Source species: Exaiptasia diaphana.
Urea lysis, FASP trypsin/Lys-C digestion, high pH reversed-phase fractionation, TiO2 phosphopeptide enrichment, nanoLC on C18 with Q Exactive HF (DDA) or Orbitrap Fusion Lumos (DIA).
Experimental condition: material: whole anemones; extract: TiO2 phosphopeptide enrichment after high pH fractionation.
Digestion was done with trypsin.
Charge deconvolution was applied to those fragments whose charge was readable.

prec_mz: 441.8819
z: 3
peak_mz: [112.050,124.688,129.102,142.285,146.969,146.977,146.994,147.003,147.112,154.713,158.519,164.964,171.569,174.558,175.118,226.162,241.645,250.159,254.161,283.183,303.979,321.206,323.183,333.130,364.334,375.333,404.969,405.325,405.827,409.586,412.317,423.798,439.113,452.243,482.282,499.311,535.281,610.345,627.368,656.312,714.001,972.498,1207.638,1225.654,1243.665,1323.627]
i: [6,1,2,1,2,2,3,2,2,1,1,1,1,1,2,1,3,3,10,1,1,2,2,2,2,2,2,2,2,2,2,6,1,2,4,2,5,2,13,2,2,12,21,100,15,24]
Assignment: RPS[Phospho]FEGAPARR [99%]
Molecular formula: C53H87N20O18P
Share of listed intensity explained: 31%
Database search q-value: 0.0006
Protein: Uncharacterized protein (A0A913YC05)
Position in protein: 91-101
Neutral mass: 1322.624 Da
Stretches of unproven order: R1-P2, F4-E5, G6-A7, P8-R10
Assignments: 175.118 -> y1 | 241.645 -> y4-NH3^2+ | 250.159 -> y4^2+ | 254.161 -> b2 | 323.183 -> b3-H3PO4 | 452.243 -> y8^2+ | 482.282 -> y4-NH3 | 499.311 -> y4 | 535.281 -> y10-H3PO4^2+ | 610.345 -> y6-NH3 | 627.368 -> y6 | 656.312 -> b6-H3PO4 | 972.498 -> y9-H3PO4 | 1323.627 -> parent